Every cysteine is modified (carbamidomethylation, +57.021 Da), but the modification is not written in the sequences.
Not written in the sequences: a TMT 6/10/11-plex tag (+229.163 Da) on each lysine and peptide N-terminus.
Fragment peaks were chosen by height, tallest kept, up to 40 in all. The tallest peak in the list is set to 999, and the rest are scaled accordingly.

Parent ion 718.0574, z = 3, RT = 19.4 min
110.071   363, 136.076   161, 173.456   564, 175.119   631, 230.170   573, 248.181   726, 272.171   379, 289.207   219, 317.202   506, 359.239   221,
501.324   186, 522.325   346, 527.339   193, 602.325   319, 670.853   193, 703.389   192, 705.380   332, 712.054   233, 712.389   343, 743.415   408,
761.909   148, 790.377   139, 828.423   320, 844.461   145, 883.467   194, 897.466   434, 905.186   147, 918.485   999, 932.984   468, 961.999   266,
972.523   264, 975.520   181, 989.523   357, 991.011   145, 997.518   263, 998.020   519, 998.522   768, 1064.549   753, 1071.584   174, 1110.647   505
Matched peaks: 175.12 = y1, 230.17 = tag ion, 289.21 = a1, 317.20 = b1, 359.24 = y3, 527.34 = b3, 602.33 = y5, 705.38 = y12^2+, 712.05 = precursor-H2O^3+, 712.39 = precursor-NH3^3+, 743.42 = b5, 828.42 = y7, 844.46 = b6, 897.47 = b14^2+, 918.49 = y16^2+, 932.98 = b15^2+, 972.52 = b7, 989.52 = b16^2+, 1064.55 = y9-NH3, 1071.58 = b8
Interpretation: SPISETQVPRPENEALR
Probability correct: 99%
Runners-up: nothing close
Modified residues: only the fixed ones
Chemical formula: C89[13C]4H155N26[15N]O31
Calculated monoisotopic mass: 2151.1487 Da
Intensity explained: 55%
Cleavages seen: 11 of 16
Source protein: MYCBP-associated protein (MYCBPAP, Q8TBZ2)
Position in protein: 693-709
Taxon: Homo sapiens
Stretches of unproven order: P2-I3, S4-E5, P9-R10, P11-E12, N13-E14

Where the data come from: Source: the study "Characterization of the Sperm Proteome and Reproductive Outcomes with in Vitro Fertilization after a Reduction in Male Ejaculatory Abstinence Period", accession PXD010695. Derived from Homo sapiens. The proteins underwent trypsin digestion. Setup: Orbitrap Fusion, HCD.